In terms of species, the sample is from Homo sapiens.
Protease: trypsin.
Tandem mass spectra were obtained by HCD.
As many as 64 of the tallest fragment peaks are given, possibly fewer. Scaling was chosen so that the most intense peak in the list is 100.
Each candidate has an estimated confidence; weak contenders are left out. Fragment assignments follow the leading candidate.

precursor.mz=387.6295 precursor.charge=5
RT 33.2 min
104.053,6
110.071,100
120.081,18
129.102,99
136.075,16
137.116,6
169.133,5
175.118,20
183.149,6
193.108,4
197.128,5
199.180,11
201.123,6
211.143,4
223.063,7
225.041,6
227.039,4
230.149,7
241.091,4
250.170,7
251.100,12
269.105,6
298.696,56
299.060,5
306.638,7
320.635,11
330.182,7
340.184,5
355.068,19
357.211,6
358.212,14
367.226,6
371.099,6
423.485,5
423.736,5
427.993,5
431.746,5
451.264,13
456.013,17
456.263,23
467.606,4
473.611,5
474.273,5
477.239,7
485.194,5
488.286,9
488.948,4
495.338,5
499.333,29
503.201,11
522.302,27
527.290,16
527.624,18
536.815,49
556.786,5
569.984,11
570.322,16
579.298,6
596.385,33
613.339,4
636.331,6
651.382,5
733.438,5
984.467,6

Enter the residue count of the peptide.
Its length is 16 residues.

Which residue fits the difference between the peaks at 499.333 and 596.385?
The residue matching the gap of 97.052 is proline (P), residue mass 97.053.

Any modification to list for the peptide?
The answer is no.

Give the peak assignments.
175.118 y1 +R, 499.333 y4 +PVK, 250.170 y4²⁺, 596.385 y5 +P, 298.696 y5²⁺, 733.438 y6 +H, 367.226 y6²⁺, 431.746 y7²⁺ +E, 488.286 y8²⁺ +L, 651.382 y11²⁺ +TKP, 488.948 y12³⁺ +Y, 527.290 y13³⁺ +D, 569.984 y14³⁺ +K, 536.815 b9²⁺, 358.212 b9³⁺, 169.133 b3-H2O²⁺, 199.180 a2, 183.149 PL-CO internal, 197.128 PV internal, 211.143 PL internal, 230.149 TK internal, 340.184 PLE internal, 357.211 LKD internal, 477.239 PLEH internal, 110.071 Imm-H, 136.075 Imm-Y, 527.624 y13³⁺ M+1, 570.322 y14³⁺ M+1

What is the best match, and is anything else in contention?
ILKDYTKPLEHPPVKR, firm

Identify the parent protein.
tRNA-splicing endonuclease subunit Sen2 (TSEN2, Q8NCE0), residues 128 to 143.

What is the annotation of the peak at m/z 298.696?
The ion observed at m/z 298.696 is y5²⁺. It represents the last 5 residues (PPVKR), charge 2+.

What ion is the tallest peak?
Ion Imm-H is the peak at m/z 110.071: the immonium ion of histidine.